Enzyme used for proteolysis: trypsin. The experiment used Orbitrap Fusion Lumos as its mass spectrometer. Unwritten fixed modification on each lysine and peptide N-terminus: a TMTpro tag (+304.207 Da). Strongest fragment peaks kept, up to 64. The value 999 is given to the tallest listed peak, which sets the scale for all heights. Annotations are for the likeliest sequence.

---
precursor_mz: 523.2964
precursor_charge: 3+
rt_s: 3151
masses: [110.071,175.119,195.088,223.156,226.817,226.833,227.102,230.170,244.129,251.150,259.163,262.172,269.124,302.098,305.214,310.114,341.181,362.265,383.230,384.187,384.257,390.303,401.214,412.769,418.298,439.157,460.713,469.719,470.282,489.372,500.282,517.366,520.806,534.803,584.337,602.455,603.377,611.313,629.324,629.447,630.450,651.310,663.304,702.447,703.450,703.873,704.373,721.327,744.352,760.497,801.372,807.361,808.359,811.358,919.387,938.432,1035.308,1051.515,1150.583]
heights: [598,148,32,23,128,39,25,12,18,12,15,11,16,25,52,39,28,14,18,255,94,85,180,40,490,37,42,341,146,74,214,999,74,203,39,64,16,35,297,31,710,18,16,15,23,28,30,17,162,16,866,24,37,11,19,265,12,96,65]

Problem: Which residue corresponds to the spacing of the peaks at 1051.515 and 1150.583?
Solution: The two peaks differ by 99.068; this matches valine (V), residue mass 99.068.

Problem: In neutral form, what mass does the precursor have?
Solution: Computed: 1566.867 Da. Method: (m/z − 1.00728) × 3.

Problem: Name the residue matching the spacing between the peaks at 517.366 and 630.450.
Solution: The step is 113.084; leucine or isoleucine (L/I) has residue mass 113.084 and matches it.

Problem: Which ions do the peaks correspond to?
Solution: immonium H (110.07), y1 (175.12), internal-HG (195.09), internal-LH-CO (223.16), internal-PE (227.10), internal-LH (251.15), internal-GDE (302.10), cleaved tag (305.21), internal-HGD (310.11), y3-NH3 (384.19), b4²⁺ (384.26), a1 (390.30), y3 (401.21), b5²⁺ (412.77), b1 (418.30), internal-HGDE (439.16), y8-H2O²⁺ (460.71), y8²⁺ (469.72), b6²⁺ (470.28), a2 (489.37), y4 (500.28), b2 (517.37), b7²⁺ (534.80), b8²⁺ (584.34), a3 (602.46), y5-H2O (611.31), y5 (629.32), b3 (630.45), y6 (744.35), y7 (801.37), y8 (938.43), y9 (1051.52), y10 (1150.58)

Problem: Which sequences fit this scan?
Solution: LVLHGDEVPER
P(correct): 0.99

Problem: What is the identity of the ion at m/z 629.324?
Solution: m/z 629.324 is assigned as y5, that is, the last 5 residues (EVPER), charge 1+.

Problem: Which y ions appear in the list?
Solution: y1, y3, y4, y5, y6, y7, y8, y9 and y10.